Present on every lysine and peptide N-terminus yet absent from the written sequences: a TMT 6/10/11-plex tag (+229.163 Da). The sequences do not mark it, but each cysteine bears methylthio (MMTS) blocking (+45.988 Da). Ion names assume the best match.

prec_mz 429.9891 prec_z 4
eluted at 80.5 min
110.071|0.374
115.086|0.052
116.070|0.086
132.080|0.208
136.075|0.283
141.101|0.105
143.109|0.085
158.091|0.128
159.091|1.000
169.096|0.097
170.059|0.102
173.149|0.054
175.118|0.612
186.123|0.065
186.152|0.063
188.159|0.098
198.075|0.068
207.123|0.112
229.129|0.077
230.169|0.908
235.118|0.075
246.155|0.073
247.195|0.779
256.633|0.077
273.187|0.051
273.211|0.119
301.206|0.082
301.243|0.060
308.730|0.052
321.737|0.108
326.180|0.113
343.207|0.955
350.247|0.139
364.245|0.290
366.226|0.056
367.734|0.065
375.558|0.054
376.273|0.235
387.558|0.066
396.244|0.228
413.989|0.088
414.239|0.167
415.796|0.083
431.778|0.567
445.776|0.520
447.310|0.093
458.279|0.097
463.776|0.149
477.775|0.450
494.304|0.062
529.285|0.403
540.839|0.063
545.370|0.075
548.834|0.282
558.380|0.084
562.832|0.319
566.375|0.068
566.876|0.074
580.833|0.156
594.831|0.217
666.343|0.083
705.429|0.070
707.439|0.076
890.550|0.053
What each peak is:
mz,ion
175.118,y1 +R
246.155,y2 +A
343.207,y3 +P
529.285,y4 +W
666.343,y5 +H
367.734,b2 2+ +M(+15.99)K
396.244,b3 2+ +G
477.775,b4 2+ +Y
594.831,b6 2+ +PH
158.091,y1-NH3
229.129,y2-NH3
326.180,y3-NH3
256.633,y4-NH3 2+
890.550,b4-CH4SO
413.989,precursor-CH4SO 4+
141.101,internal PA-CO
169.096,internal PA
207.123,internal PH-CO
235.118,internal PH
110.071,immonium H
136.075,immonium Y
159.091,immonium W
230.169,tag ion
414.239,precursor-CH4SO 4+ isotope
Putative IDs:
1. M(+15.99)KGYPHWPAR, probability 99%
Modified residues: oxidation on M1 | Molecular formula: C74[13C]8H123N19[15N]2O17S | Theoretical neutral mass: 1715.9336 Da | Precursor error: -3.6 ppm

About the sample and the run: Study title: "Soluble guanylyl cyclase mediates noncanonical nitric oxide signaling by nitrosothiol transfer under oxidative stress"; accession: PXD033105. The study's record names Mus musculus and Rattus norvegicus. The sample was digested using trypsin. The mass spectrometer used for acquisition was Q Exactive HF.